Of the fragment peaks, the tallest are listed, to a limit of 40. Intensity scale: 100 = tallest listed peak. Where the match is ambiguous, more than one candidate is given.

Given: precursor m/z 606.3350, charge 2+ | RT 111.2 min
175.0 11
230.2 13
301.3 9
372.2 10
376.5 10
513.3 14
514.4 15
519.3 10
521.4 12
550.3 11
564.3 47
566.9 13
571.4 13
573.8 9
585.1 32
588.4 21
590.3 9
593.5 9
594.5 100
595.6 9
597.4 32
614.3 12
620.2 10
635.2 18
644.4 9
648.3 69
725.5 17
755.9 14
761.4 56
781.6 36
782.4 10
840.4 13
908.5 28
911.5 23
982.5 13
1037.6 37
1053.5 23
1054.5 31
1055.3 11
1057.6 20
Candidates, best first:
* (tmt)-AAFELFER: 0.99
Modifications: a TMT 6/10/11-plex tag on the N-terminus
Monoisotopic mass: 1210.6549 Da
Intensity explained: 40%
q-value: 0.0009
Protein: RAD50-interacting protein 1 (PAPYR_4774, A0ABQ8UML3)
Fragment matches: 175.0 = y1 | 301.3 = b1 | 372.2 = b2 | 519.3 = b3 | 564.3 = y4 | 597.4 = p-H2O²⁺ | 648.3 = b4 | 761.4 = b5 | 840.4 = y6 | 908.5 = b6 | 911.5 = y7 | 1037.6 = b7

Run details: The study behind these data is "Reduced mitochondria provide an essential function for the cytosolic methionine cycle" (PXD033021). The specimen is from Paratrimastix pyriformis. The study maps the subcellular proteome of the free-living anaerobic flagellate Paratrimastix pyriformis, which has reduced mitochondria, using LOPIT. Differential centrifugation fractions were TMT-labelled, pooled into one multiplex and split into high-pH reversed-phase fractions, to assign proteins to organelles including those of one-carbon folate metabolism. Conditions of this sample: material: cells; tmt channels: differential centrifugation subcellular fractions (LOPIT). Proteolysis was carried out with trypsin. Mass spectrometer: Orbitrap Fusion. Fragmentation method: CID. Fragment tolerance: 0.5 m/z.